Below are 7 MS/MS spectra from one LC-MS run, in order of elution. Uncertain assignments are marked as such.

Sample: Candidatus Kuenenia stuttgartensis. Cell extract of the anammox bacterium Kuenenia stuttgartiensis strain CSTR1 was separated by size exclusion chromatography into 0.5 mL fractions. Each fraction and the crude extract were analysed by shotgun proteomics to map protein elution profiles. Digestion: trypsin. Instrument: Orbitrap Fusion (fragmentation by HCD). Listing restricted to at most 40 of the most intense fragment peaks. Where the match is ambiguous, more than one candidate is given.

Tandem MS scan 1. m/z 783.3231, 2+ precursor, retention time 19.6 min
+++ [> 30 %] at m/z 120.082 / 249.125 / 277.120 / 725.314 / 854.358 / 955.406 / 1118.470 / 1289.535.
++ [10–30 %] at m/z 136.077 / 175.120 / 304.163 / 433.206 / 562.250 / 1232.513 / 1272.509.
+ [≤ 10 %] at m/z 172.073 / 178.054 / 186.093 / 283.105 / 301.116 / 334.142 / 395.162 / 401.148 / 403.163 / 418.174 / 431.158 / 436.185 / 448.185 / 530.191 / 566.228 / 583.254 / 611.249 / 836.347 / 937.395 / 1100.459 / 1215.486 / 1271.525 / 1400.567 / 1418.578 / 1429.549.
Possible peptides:
  FEGNYTEYEEER (confidence 99%)
Ions assigned:
  120.082 Imm-F
  136.077 Imm-Y
  172.073 GN internal
  175.120 y1
  249.125 a2
  277.120 b2
  283.105 EGN-18 internal
  301.116 EGN internal
  304.163 y2
  334.142 b3
  431.158 b4-17
  433.206 y3
  436.185 GNYT internal
  448.185 b4
  562.250 y4
  583.254 a5
  611.249 b5
  725.314 y5
  836.347 y6-18
  854.358 y6
  937.395 y7-18
  955.406 y7
  1100.459 y8-18
  1118.470 y8
  1215.486 y9-17
  1232.513 y9
  1271.525 y10-18
  1272.509 y10-17
  1289.535 y10
  1400.567 y11-18
  1418.578 y11

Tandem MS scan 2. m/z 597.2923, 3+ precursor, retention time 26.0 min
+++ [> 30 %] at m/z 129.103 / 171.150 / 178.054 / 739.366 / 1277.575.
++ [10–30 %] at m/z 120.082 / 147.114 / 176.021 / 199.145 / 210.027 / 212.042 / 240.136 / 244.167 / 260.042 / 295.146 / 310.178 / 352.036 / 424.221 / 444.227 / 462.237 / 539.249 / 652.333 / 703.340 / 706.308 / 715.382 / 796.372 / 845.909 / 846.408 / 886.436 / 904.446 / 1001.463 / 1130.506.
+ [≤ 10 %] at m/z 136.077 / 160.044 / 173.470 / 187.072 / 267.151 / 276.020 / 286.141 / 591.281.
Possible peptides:
  VVGEKFEDFSLDNYK (confidence 99%)
Ions assigned:
  120.082 Imm-F
  129.103 y1-18
  136.077 Imm-Y
  147.114 y1
  171.150 a2
  187.072 GE internal
  199.145 b2
  286.141 VGE internal
  310.178 y2
  424.221 y3
  462.237 GEKF internal
  539.249 y4
  652.333 y5
  703.340 y11^2
  739.366 y6
  796.372 y13^2
  845.909 y14^2
  846.408 y14^2 isotope
  886.436 y7
  904.446 b8
  1001.463 y8
  1130.506 y9
  1277.575 y10

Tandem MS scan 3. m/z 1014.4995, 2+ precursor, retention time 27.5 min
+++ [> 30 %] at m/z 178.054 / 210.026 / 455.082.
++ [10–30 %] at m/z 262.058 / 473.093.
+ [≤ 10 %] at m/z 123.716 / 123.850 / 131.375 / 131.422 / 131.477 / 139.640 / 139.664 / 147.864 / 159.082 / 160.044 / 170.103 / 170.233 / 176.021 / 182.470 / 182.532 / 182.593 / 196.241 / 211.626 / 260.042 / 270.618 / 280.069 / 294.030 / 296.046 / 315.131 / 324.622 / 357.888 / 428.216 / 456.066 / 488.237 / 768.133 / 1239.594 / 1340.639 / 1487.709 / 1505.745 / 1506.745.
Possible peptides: none found

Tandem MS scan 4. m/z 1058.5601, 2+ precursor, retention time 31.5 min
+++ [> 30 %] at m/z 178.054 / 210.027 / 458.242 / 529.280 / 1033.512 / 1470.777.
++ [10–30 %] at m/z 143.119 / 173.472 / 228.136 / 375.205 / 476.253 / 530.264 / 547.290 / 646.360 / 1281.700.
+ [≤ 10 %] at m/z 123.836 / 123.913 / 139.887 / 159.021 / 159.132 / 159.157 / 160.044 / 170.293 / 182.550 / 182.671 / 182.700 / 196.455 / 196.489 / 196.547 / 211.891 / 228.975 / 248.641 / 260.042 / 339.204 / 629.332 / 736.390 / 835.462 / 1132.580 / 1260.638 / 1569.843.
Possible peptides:
  (cam)-LGFTAVPIQVPIGNESNFR (confidence 40%)
  none of these (confidence 60%)
Ions assigned:
  143.119 a1
  228.136 b2
  339.204 PIQ internal
  375.205 b3
  458.242 b4-18
  476.253 b4
  529.280 b5-18
  547.290 b5
  646.360 b6
  1033.512 y9
  1132.580 y10
  1260.638 y11
  1470.777 y13
  1569.843 y14

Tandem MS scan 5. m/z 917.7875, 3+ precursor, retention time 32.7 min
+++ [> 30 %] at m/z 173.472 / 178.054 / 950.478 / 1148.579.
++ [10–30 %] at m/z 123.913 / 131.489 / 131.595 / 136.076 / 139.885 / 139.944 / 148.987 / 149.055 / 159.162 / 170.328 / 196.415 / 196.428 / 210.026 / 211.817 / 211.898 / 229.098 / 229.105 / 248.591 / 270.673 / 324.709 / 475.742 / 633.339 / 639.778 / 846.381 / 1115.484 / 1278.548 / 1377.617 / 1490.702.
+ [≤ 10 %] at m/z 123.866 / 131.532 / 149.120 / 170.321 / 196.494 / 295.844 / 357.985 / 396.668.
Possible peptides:
  FHEGFIDPGDYVIIPTPGYPPYTR (confidence 90%)
Ions assigned:
  136.076 Imm-Y
  475.742 y8^2
  633.339 y5
  639.778 b11^2
  846.381 b7
  950.478 y8
  1115.484 b10
  1148.579 y10
  1278.548 b11
  1377.617 b12
  1490.702 b13

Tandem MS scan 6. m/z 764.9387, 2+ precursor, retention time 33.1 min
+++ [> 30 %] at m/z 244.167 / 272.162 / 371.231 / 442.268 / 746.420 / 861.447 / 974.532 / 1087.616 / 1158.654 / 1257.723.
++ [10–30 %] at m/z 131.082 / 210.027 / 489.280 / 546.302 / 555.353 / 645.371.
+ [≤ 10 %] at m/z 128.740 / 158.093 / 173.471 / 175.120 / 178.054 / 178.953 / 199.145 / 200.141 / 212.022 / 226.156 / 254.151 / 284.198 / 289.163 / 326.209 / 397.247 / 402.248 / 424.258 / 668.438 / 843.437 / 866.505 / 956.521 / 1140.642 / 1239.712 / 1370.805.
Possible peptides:
  (cam)-TLVAILDTVGSINR (confidence 80%)
  none of these (confidence 20%)
Ions assigned:
  131.082 a1
  158.093 y1-17
  175.120 y1
  244.167 a2
  254.151 b2-18
  272.162 b2
  284.198 LVA internal
  289.163 y2
  371.231 b3
  402.248 y3
  424.258 b4-18
  442.268 b4
  489.280 y4
  546.302 y5
  555.353 b5
  645.371 y6
  668.438 b6
  746.420 y7
  843.437 y8-18
  861.447 y8
  866.505 b8-18
  956.521 y9-18
  974.532 y9
  1087.616 y10
  1140.642 y11-18
  1158.654 y11
  1239.712 y12-18
  1257.723 y12
  1370.805 y13

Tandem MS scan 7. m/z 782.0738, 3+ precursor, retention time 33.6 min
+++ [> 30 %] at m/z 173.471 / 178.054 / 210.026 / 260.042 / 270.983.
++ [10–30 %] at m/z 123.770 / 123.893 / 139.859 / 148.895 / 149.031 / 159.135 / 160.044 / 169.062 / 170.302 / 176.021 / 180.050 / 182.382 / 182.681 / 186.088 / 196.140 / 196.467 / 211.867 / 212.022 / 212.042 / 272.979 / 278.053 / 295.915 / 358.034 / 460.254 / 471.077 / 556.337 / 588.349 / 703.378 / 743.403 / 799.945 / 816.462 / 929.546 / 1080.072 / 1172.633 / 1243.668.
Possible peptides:
  GQTTDELIELANEIIDKPSTR selected as M+1 (confidence 99%)
Ions assigned:
  169.062 b2-17
  186.088 b2
  460.254 y4
  588.349 y5
  703.378 y6
  743.403 y13^2
  799.945 y14^2
  816.462 y7
  929.546 y8
  1172.633 y10
  1243.668 y11